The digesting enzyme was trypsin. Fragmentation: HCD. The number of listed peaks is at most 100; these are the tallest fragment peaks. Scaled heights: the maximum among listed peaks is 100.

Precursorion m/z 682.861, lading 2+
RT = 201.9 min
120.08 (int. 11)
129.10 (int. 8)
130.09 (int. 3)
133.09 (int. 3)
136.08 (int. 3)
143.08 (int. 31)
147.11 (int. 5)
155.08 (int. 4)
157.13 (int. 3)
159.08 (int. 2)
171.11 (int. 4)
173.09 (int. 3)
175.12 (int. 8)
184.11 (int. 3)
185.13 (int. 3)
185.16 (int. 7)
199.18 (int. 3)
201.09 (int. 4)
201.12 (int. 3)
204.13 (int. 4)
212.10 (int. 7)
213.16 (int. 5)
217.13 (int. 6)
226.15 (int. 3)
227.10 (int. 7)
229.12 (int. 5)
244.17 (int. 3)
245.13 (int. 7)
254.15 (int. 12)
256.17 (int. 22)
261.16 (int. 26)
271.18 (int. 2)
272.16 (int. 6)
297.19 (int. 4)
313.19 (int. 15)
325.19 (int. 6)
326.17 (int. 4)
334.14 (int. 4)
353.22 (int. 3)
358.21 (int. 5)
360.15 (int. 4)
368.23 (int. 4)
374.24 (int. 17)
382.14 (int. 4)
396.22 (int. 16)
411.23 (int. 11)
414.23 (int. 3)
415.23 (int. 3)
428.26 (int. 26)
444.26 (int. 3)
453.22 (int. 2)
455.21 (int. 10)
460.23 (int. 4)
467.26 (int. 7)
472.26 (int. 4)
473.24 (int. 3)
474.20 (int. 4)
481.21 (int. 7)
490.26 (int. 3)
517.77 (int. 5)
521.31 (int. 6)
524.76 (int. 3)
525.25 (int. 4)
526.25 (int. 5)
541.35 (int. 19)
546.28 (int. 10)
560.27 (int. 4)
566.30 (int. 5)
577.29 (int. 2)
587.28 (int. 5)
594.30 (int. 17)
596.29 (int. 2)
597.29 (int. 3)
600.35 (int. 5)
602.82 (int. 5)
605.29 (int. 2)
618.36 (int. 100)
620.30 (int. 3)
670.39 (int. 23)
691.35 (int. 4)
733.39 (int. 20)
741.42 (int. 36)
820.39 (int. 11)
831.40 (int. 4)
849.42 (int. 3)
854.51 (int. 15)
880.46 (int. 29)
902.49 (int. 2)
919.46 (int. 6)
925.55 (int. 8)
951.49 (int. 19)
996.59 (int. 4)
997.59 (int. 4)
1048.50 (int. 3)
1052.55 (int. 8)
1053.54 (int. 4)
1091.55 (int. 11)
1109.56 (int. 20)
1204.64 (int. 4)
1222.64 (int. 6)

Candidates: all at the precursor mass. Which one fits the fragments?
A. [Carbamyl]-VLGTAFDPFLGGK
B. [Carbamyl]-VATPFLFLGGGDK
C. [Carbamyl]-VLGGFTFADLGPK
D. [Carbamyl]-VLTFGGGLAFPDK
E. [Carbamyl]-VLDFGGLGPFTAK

A
b and y ions matched in the spectrum: 16 for A, 4 for B, 8 for C, 6 for D and 5 for E.

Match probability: 99%
Peaks accounted for:
  618.36 y6
  143.08 b1
  880.46 y8
  261.16 y3
  256.17 b2
  733.39 y7
  1109.56 y11
  951.49 y9
  374.24 y4
  396.22 b4-H2O
  313.19 b3
  254.15 internal LGT-H2O
  1091.55 y11-H2O
  120.08 imm(F)
  546.28 y11-H2O^2
  1052.55 y10
  129.10 y1-H2O
  245.13 internal PF
  467.26 b5-H2O
  272.16 internal LGT
  1222.64 y12
  217.13 internal PF-CO
  521.31 y5
  358.21 internal PFL
  147.11 y1
  602.82 y12-H2O^2
  517.77 y10-H2O^2
  1204.64 y12-H2O
  334.14 internal AFD
  155.08 internal TA-H2O
  360.15 internal FDP
  171.11 internal LG
  204.13 y2
  472.26 internal PFLGG
  173.09 internal TA
  415.23 internal PFLG
  414.23 b4
  473.24 internal DPFL
  130.09 y1-NH3
  159.08 internal GT
Looks chimeric with: FSM[Oxidation]VLPEVEAALAEIPGVR, charge 3, m/z 682.03; its peaks: y1 175.12, b3 382.14, y4 428.26, b4 481.21, y5 541.35, b5 594.30, y6 670.39, b6 691.35, y7 741.42, b7 820.39, y8 854.51, b8 919.46, y9 925.55, b9 1048.50